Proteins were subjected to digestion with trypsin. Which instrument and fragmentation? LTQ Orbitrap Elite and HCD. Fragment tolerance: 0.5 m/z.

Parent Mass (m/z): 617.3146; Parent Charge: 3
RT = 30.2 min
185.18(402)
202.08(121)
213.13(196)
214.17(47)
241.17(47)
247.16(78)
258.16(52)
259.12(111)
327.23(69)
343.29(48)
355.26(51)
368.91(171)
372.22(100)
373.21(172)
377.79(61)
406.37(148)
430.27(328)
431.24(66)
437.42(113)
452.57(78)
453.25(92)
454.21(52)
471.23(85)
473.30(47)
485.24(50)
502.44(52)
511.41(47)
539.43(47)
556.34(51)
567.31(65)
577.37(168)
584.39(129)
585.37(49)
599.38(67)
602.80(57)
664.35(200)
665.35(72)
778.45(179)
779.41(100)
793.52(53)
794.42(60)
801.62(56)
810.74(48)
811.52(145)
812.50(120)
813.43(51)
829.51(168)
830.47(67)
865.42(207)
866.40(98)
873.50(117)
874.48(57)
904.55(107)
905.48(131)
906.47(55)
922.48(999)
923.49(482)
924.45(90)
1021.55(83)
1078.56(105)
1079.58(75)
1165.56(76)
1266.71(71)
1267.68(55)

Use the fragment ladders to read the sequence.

In neutral form, the 3+ precursor at m/z 617.3146 has a mass of 1848.922 Da.

The y ions, taken from the C-terminus, build up from water plus a proton (19.018):
y? 373.21: +354.19 = a gap that this step does not resolve
y? 430.27: +57.06 = G
y? 577.37: +147.10 = F
y? 664.35: +86.98 = S
y? 778.45: +114.10 = N
y? 865.42: +86.97 = S
y? 922.48: +57.06 = G
y? 1021.55: +99.07 = V
y? 1078.56: +57.01 = G
y? 1165.56: +87.00 = S
y? 1266.71: +101.15 = T
From the last y ion to the intact peptide (MH+): 583.22 = a gap that this step does not resolve

b series, reading in from the N-terminus, initial value a proton (1.007):
b2 213.13: +212.12 = a gap (could be D + P, or L/I + V, in either order)
b3 327.23: +114.10 = N
b5 471.23: +144.00 = a gap (could be G + S, in either order)
b6 584.39: +113.16 = L/I
b? 829.51: +245.12 = a gap (could be M + N, in either order)

Partial sequence: {212.12}N{144.00}LTSGVGSNSFG{354.19}. Read L as L or I.

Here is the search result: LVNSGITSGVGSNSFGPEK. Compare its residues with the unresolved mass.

212.12: LV, 212.152 by calculation
144.00: SG, 144.053 by calculation
354.19: PEK, 354.190 by calculation
Its calculated mass is 1848.922 Da, and the precursor gives 1848.922.

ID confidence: near certain, 99%
Peaks accounted for: 185.18 a2+, 213.13 b2+, 258.16 y2-H2O+, 259.12 y2-NH3+, 327.23 b3+, 355.26 y3-H2O+, 373.21 y3+, 406.37 b9-H2O++, 430.27 y4+, 431.24 y4+ 13C, 471.23 b5+, 511.41 y10++, 556.34 a6+, 567.31 b6-NH3+, 577.37 y5+, 584.39 b6+, 585.37 b6+ 13C, 664.35 y6+, 665.35 y6+ 13C, 778.45 y7+, 779.41 y7+ 13C, 811.52 b9-H2O+, 829.51 b9+, 830.47 b9+ 13C, 865.42 y8+, 866.40 y8+ 13C, 905.48 y9-NH3+, 906.47 y9-NH3+ 13C, 922.48 y9+, 923.49 y9+ 13C, 1021.55 y10+, 1078.56 y11+, 1079.58 y11+ 13C, 1165.56 y12+, 1266.71 y13+, 1267.68 y13+ 13C